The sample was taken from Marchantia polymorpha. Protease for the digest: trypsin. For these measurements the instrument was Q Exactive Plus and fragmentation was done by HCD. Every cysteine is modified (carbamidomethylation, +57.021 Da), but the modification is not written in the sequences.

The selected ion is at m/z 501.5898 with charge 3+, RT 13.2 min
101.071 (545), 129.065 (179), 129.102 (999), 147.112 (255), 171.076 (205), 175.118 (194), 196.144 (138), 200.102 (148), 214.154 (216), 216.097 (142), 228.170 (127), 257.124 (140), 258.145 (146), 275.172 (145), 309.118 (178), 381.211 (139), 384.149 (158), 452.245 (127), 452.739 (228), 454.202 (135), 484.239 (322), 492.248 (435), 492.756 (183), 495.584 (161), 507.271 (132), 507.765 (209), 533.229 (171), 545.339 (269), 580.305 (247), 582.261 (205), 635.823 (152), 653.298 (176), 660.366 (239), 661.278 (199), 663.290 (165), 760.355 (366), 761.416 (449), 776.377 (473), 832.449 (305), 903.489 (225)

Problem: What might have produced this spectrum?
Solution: QSQGAQAATDAAQKK (confidence 0.99)

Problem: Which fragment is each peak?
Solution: 147.11 is y1+, 545.34 is y5+, 660.37 is y6+, 761.42 is y7+, 381.21 is y7++, 832.45 is y8+, 903.49 is y9+, 452.25 is y9++, 580.31 is y12++, 216.10 is b2+, 129.10 is y1-H2O+, 507.27 is y10-H2O++, 507.77 is y10-NH3++, 635.82 is y13-NH3++, 384.15 is b4-NH3+, 454.20 is b5-H2O+, 582.26 is b6-H2O+, 653.30 is b7-H2O+, 101.07 is a1+, 495.58 is parent-H2O+++, 129.07 is internal GA, 200.10 is internal AQ, 257.12 is internal QGA

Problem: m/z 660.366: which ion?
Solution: m/z 660.366 is assigned as y6+, that is, the last 6 residues (DAAQKK), charge 1+.

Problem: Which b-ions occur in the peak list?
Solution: b2.